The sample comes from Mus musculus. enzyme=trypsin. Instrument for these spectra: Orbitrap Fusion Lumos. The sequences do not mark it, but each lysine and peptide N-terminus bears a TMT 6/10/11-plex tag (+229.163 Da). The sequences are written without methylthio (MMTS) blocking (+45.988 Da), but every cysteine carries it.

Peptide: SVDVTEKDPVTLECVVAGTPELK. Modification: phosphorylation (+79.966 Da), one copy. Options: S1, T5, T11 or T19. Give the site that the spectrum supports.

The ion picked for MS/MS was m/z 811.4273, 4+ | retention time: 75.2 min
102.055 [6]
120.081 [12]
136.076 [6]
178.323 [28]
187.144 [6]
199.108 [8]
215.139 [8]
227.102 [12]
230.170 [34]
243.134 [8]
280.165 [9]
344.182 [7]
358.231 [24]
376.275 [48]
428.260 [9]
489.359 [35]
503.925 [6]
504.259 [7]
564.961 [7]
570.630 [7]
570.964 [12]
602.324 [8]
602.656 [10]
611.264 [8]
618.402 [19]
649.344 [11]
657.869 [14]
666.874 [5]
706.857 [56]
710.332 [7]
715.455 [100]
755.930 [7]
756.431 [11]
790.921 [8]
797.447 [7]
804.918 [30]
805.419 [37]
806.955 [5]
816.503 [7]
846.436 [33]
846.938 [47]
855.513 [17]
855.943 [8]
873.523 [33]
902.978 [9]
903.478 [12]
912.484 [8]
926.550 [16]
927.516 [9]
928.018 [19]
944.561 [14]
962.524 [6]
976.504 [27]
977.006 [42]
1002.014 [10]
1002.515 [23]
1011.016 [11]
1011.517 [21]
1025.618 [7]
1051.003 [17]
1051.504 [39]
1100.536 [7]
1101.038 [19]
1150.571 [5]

Localized to S1: S(ph)VDVTEKDPVTLECVVAGTPELK. S1, not T5, is consistent with b3 at 611.264 and b4 at 710.332. A fit to b7 2+ at 649.344, b8 2+ at 706.857 and b10 2+ at 804.918 is obtained with S1 and not with T11. b8 2+ at 706.857, b10 2+ at 804.918 and y6 at 873.523 can be matched with the modification on S1, but not with it on T19.

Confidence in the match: 0.98
Ions assigned: 376.275 -> y1 +K, 489.359 -> y2 +L, 618.402 -> y3 +E, 715.455 -> y4 +P, 358.231 -> y4 2+, 816.503 -> y5 +T, 873.523 -> y6 +G, 944.561 -> y7 +A, 611.264 -> b3 +S(ph)VD, 710.332 -> b4 +V, 649.344 -> b7 2+ +TEK, 706.857 -> b8 2+ +D, 804.918 -> b10 2+ +PV, 976.504 -> b13 2+ +TLE, 1051.003 -> b14 2+ +C, 1100.536 -> b15 2+ +V, 855.513 -> y6-H2O, 428.260 -> y6-H2O 2+, 926.550 -> y7-H2O, 1025.618 -> y8-H2O, 657.869 -> b8-H3PO4 2+, 755.930 -> b10-H3PO4 2+, 846.436 -> b11-H2O 2+, 902.978 -> b12-H2O 2+, 903.478 -> b12-NH3 2+, 927.516 -> b13-H3PO4 2+, 1002.014 -> b14-H3PO4 2+, 187.144 -> int TL-CO, 199.108 -> int TP, 215.139 -> int TL, 227.102 -> int PE, 243.134 -> int LE, 344.182 -> int TLE, 102.055 -> imm(E), 230.170 -> tag ion, 756.431 -> b10-H3PO4 2+ isotope, 805.419 -> b10 2+ isotope, 846.938 -> b11-H2O 2+ isotope, 928.018 -> b13-H3PO4 2+ isotope, 977.006 -> b13 2+ isotope, 1002.515 -> b14-H3PO4 2+ isotope, 1051.504 -> b14 2+ isotope